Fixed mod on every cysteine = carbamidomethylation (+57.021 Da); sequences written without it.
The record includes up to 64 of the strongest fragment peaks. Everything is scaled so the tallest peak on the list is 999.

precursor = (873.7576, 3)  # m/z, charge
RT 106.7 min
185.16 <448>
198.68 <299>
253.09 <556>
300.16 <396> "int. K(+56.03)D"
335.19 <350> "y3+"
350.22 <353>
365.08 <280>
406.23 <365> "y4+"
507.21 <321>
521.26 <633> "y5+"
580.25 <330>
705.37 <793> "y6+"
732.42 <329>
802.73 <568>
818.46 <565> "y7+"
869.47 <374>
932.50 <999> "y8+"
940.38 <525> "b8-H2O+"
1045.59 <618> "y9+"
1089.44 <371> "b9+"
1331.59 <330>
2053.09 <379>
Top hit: EGNDLYHEMIESGVINLK(+56.03)DATSK (prob. 40%)
Observed mass: 2618.251 Da

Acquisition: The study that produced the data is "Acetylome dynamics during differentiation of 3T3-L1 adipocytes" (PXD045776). Source species: Mus musculus. Urea lysis, reduction, alkylation, trypsin digestion; acetyl-lysine peptide immunoaffinity enrichment (PTMScan kit); label-free nano-LC (C18, 170 min gradient) on Q Exactive HF, positive mode, data-dependent top 10 acquisition. The sample: strain: 3T3-L1; material: differentiating adipocyte cells; extract: acetyl-lysine peptide immunoaffinity enrichment. The peptides come from proteins digested with trypsin. Recorded on Q Exactive HF.